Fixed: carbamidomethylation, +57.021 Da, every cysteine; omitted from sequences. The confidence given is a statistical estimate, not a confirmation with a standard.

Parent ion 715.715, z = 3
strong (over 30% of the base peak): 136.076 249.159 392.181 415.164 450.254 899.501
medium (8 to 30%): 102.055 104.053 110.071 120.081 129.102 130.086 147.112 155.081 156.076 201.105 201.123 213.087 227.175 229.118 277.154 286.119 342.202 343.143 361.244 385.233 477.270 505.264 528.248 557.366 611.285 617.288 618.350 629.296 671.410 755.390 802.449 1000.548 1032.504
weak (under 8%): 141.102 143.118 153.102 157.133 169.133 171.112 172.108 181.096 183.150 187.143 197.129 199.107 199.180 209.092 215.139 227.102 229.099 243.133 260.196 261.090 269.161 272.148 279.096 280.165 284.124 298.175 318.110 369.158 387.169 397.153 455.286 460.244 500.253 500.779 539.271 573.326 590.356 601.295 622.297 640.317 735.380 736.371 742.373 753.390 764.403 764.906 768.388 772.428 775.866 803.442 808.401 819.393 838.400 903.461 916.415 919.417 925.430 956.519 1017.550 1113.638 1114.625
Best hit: LYDILPGMELTPMNPVTLK
ID confidence: 99%
Modifications: none
Elemental formula: C98H161N21O28S2
Calculated mass: 2144.1261 Da
Bond coverage: 15 of 18
Source protein: APOBEC1 complementation factor (A1CF, Q9NQ94)
Precursor neutral mass: 2144.123 Da
Ion assignments: 899.501 is y8 | 392.181 is b3 | 450.254 is y8 2+ | 415.164 is int PGME | 249.159 is a2 | 136.076 is imm Y | 528.248 is int PGMEL | 557.366 is y5 | 1000.548 is y9 | 505.264 is b4 | 671.410 is y6 | 277.154 is b2 | 1032.504 is b9 | 147.112 is y1 | 618.350 is b5 | 343.143 is int PMN | 155.081 is int PG | 229.118 is int DI | 802.449 is y7 | 629.296 is int PGMELT | 477.270 is a4 | 129.102 is y1-H2O | 755.390 is y14-H2O 2+ | 104.053 is imm M | 361.244 is y3 | 201.105 is int PM-CO | 102.055 is imm E | 342.202 is int DIL | 286.119 is int PGM | 201.123 is int VT | 130.086 is y1-NH3 | 227.175 is int IL | 215.139 is int LT | 500.779 is y9 2+ | 590.356 is a5 | 764.906 is y14 2+ isotope | 260.196 is y2 | 1113.638 is y10 | 229.099 is int PM | 764.403 is y14 2+ | 181.096 is int TP-H2O | 279.096 is int YD | 197.129 is int PV | 199.180 is int IL-CO | 772.428 is b7 | 199.107 is int TP | 243.133 is int EL | 280.165 is int PVT-H2O | 261.090 is int ME | 903.461 is b8 | 171.112 is int TP-CO | 298.175 is int PVT | 187.143 is int LT-CO | 169.133 is int PV-CO | 318.110 is int GME

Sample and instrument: The origin of the sample is Homo sapiens. Digestion was done with trypsin. MS2 fragmentation method: HCD.